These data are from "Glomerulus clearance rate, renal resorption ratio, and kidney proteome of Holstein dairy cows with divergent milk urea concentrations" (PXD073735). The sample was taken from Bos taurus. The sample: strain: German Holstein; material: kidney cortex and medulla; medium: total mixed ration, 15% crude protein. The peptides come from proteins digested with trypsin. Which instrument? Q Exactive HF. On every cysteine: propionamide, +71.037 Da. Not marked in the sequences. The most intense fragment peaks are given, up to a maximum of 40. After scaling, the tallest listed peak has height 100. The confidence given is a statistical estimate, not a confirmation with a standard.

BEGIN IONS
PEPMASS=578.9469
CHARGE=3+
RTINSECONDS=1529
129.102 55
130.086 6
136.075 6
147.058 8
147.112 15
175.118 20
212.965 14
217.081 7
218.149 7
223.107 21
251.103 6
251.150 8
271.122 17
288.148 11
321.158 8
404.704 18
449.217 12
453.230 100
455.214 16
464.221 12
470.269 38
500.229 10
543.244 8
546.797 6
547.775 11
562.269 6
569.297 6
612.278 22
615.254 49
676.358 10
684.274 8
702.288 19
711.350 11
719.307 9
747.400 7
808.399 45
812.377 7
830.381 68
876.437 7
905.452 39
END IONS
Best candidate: MRPDDSKPPVYGACK 0.99
Mods: only the fixed ones | Monoisotopic mass: 1733.8229 Da | Mass error: -2.3 ppm | Explained intensity: 75% | Bond coverage: 11 of 14 | Peptide ends: one end was not made by the enzyme
Fragment matches:
- 147.112: y1+ +K
- 321.158: y2+ +C
- 449.217: y4+ +GA
- 612.278: y5+ +Y
- 711.350: y6+ +V
- 808.399: y7+ +P
- 404.704: y7++
- 905.452: y8+ +P
- 453.230: y8++
- 288.148: b2+ +MR
- 500.229: b4+ +PD
- 615.254: b5+ +D
- 702.288: b6+ +S
- 830.381: b7+ +K
- 464.221: b8++ +P
- 129.102: y1-H2O+
- 130.086: y1-NH3+
- 271.122: b2-NH3+
- 684.274: b6-H2O+
- 812.377: b7-H2O+
- 455.214: b8-H2O++
- 543.244: int PDDSK
- 136.075: Y immonium